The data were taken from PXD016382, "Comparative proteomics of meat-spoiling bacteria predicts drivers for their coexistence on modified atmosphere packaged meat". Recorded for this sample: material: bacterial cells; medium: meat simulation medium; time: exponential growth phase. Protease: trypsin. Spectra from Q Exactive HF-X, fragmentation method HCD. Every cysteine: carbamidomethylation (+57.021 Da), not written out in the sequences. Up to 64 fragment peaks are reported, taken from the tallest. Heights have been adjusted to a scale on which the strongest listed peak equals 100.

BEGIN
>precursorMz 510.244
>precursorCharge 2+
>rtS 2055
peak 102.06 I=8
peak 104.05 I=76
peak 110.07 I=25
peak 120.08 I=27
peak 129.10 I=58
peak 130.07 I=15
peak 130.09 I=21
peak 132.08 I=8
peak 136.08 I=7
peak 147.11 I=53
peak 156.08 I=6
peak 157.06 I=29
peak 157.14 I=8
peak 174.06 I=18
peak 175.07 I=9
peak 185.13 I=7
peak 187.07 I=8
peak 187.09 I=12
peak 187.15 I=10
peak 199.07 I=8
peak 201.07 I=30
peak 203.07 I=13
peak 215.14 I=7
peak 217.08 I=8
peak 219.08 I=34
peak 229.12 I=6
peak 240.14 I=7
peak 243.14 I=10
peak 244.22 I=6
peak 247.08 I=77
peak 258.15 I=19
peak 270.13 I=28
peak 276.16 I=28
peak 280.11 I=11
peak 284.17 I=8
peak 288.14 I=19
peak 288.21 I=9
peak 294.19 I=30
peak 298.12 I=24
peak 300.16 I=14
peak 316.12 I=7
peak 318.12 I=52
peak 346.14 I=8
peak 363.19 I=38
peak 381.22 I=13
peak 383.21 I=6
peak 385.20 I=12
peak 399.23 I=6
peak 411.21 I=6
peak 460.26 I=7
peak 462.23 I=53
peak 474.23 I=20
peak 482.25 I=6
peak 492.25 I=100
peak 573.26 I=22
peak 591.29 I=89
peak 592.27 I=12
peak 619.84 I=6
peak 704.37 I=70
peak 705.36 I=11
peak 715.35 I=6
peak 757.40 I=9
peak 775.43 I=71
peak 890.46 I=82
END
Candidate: EWIEGEEK, probability 0.95
Modified residues: none
Matched intensity: 17%
Precursor neutral mass: 1018.473 Da
Stretches of unproven order: E1-W2, I3-E4, G5-E6
Identified fragments: a(1) = 102.06 | y(1)-NH3 = 130.09 | y(1) = 147.11 | y(2)-H2O = 258.15 | y(2) = 276.16 | a(2) = 288.14 | b(2)-H2O = 298.12 | b(2) = 316.12 | b(3)-H2O = 411.21 | y(4) = 462.23 | y(5)-H2O = 573.26